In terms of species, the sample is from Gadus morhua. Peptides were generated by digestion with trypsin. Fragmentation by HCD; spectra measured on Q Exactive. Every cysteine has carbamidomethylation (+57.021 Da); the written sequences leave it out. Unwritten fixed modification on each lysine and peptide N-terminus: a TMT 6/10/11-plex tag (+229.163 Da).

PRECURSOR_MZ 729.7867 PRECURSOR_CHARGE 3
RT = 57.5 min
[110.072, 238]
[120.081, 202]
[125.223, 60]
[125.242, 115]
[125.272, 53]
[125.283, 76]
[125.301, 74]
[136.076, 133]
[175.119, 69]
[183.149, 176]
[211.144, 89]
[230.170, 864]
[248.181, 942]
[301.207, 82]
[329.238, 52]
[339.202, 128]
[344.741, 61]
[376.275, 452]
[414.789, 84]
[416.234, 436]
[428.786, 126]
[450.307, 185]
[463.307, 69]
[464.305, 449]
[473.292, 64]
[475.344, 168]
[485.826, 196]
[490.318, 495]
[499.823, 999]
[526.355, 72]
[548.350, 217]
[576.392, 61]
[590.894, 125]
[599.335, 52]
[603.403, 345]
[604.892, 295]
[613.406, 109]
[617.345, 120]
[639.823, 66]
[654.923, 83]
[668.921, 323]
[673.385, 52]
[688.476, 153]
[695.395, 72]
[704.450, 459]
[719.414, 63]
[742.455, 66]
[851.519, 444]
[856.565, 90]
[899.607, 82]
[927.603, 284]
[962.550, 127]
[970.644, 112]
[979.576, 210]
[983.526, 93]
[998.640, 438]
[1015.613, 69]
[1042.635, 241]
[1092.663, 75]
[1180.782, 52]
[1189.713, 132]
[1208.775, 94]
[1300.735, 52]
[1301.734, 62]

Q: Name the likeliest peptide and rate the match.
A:
1. TKPAAAPIQFTLNK (prob. 99%)

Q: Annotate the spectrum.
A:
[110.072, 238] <n/a>
[120.081, 202] <imm(F)>
[125.223, 60] <n/a>
[125.242, 115] <n/a>
[125.272, 53] <n/a>
[125.283, 76] <n/a>
[125.301, 74] <n/a>
[136.076, 133] <n/a>
[175.119, 69] <n/a>
[183.149, 176] <internal-PI-CO>
[211.144, 89] <internal-PI>
[230.170, 864] <cleaved tag>
[248.181, 942] <n/a>
[301.207, 82] <n/a>
[329.238, 52] <n/a>
[339.202, 128] <internal-PIQ>
[344.741, 61] <b2^2+>
[376.275, 452] <y1>
[414.789, 84] <n/a>
[416.234, 436] <n/a>
[428.786, 126] <b4^2+>
[450.307, 185] <n/a>
[463.307, 69] <n/a>
[464.305, 449] <b5^2+>
[473.292, 64] <y2-NH3>
[475.344, 168] <n/a>
[485.826, 196] <n/a>
[490.318, 495] <y2>
[499.823, 999] <b6^2+>
[526.355, 72] <internal-KPA>
[548.350, 217] <b7^2+>
[576.392, 61] <n/a>
[590.894, 125] <n/a>
[599.335, 52] <n/a>
[603.403, 345] <y3>
[604.892, 295] <b8^2+>
[613.406, 109] <n/a>
[617.345, 120] <n/a>
[639.823, 66] <n/a>
[654.923, 83] <n/a>
[668.921, 323] <b9^2+>
[673.385, 52] <n/a>
[688.476, 153] <b2>
[695.395, 72] <n/a>
[704.450, 459] <y4>
[719.414, 63] <n/a>
[742.455, 66] <b10^2+>
[851.519, 444] <y5>
[856.565, 90] <b4>
[899.607, 82] <a5>
[927.603, 284] <b5>
[962.550, 127] <y6-NH3>
[970.644, 112] <a6>
[979.576, 210] <y6>
[983.526, 93] <n/a>
[998.640, 438] <b6>
[1015.613, 69] <n/a>
[1042.635, 241] <n/a>
[1092.663, 75] <y7>
[1180.782, 52] <a8>
[1189.713, 132] <y8>
[1208.775, 94] <b8>
[1300.735, 52] <n/a>
[1301.734, 62] <n/a>